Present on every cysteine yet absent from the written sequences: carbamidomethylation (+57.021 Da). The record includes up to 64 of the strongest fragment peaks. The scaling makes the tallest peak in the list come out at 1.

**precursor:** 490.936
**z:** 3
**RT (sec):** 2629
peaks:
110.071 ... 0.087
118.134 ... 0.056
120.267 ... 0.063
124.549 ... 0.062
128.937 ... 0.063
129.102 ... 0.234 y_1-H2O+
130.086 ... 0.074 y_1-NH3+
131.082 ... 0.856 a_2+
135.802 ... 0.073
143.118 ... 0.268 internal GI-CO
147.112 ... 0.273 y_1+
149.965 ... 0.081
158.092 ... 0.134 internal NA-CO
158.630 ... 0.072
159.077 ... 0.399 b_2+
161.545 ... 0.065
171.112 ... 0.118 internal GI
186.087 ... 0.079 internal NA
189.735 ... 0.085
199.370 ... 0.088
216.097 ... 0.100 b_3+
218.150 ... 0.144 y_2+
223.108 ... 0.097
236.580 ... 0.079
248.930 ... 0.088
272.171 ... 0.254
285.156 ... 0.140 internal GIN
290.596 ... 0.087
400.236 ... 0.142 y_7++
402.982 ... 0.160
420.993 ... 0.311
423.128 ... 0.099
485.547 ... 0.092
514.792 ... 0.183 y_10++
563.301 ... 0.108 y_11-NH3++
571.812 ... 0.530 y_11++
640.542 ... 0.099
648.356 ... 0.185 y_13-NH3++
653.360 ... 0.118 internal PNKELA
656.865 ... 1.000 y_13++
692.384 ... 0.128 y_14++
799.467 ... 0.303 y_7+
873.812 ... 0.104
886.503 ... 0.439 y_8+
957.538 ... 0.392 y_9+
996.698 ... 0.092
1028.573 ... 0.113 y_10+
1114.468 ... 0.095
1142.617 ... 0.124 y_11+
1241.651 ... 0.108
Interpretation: SAGINAASPNKELAK [99%]
Modified residues: none
Molecular formula: C62H107N19O22
Intensity explained: 72%
Bonds covered: 10 of 14
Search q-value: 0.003
Taxon: Escherichia coli
Neutral mass: 1469.786 Da
Peptide ends: one end was not made by the enzyme
Residues whose order the peaks leave open: P9-L13

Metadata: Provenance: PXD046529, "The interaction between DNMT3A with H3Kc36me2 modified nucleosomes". The sample under study is from Homo sapiens. Sample details: material: recombinant DNMT3A1 (1-427) in complex with H3Kc36me2 nucleosomes; treatment: EDC/sulfo-NHS cross-linking; extract: gel bands above DNMT3A1 1-427, tryptic digest. Proteolysis was carried out with trypsin. Data were collected on Orbitrap Fusion Lumos.